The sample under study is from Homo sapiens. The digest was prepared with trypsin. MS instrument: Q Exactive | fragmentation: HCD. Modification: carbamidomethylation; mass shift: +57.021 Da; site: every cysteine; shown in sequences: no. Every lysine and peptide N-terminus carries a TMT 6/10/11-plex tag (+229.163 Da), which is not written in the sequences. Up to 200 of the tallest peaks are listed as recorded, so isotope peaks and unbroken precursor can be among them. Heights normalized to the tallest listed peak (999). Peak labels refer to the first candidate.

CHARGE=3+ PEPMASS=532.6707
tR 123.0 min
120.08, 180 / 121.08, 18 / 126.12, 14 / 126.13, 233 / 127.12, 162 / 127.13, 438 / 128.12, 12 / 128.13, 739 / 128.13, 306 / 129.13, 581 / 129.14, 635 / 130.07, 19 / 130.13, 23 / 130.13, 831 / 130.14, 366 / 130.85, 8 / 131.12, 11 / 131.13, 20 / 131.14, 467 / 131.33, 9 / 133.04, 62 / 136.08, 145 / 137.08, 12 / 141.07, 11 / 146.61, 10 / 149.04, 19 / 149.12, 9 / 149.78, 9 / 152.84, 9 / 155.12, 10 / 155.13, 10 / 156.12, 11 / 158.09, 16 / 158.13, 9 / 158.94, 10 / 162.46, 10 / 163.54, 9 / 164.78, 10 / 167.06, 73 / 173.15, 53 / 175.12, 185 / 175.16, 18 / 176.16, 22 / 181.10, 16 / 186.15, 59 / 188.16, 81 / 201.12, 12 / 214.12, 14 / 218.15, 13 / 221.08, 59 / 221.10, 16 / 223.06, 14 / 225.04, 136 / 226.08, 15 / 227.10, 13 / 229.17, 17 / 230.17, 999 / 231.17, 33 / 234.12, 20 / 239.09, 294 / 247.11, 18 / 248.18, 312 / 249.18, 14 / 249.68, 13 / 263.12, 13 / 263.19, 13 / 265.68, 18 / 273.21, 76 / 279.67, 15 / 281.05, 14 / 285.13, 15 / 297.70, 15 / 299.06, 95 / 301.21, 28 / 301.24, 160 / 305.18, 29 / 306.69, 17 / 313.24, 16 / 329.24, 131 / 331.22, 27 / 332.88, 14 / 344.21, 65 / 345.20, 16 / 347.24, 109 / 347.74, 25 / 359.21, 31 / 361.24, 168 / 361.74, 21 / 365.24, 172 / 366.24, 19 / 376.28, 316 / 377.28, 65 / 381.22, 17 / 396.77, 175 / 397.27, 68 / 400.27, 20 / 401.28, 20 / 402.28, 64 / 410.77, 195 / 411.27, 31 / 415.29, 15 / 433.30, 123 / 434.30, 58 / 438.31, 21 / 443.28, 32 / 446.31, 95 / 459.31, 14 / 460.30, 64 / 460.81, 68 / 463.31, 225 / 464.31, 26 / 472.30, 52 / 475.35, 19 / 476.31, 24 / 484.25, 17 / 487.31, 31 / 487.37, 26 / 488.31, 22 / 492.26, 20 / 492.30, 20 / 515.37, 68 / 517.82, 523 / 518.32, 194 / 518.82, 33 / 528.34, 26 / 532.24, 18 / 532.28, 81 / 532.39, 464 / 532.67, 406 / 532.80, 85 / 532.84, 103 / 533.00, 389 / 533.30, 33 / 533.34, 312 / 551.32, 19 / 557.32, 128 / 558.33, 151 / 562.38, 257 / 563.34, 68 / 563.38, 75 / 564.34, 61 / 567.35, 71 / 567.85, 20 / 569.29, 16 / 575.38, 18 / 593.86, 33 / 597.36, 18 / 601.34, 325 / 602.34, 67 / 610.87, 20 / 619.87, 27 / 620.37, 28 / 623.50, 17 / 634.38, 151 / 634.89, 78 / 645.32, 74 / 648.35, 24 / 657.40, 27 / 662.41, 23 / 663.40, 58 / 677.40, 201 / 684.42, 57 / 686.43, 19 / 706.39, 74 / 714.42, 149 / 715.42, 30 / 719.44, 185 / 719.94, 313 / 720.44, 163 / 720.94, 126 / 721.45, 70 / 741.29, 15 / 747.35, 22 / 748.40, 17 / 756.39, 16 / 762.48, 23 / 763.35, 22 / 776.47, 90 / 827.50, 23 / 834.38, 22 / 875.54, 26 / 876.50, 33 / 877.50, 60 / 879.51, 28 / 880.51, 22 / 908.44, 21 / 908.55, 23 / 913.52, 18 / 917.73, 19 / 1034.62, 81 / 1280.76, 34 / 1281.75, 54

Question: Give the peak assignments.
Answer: immonium F = 120.08; immonium F+i = 121.08; tag reporter = 126.12; tag reporter = 126.13; tag reporter = 127.12; tag reporter = 127.13; tag reporter = 128.12; tag reporter = 128.13; tag reporter = 128.13; tag reporter = 129.13; tag reporter = 129.14; tag reporter = 130.13; tag reporter = 130.13; tag reporter = 130.14; tag reporter = 131.13; tag reporter = 131.14; cleaved tag = 230.17; cleaved tag+i = 231.17; a1 = 301.24; b1 = 329.24; y1 = 376.28; y1+i = 377.28; b4^2 = 460.81; y2 = 463.31; y2+i = 464.31; b2 = 476.31; b5^2 = 517.82; b5^2+i = 518.32; b5^2+2i = 518.82; prec^3 = 532.67; prec^3+i = 533.00; prec^3+2i = 533.34; y3 = 562.38; b3 = 563.34; y3+i = 563.38; b6^2 = 567.35; b6^2+i = 567.85; b7^2 = 610.87; y7^2 = 634.38; y7^2+i = 634.89; b5 = 1034.62

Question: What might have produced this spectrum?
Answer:
1. VFSKNVSK [0.90]

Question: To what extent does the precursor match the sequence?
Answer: Computed m/z 532.6744, giving -7.0 ppm error.

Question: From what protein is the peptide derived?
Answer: PWWP domain-containing protein 2A (PWWP2A, Q96N64), residues 637 to 644.

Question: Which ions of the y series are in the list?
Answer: y1, y2, y3 and y7.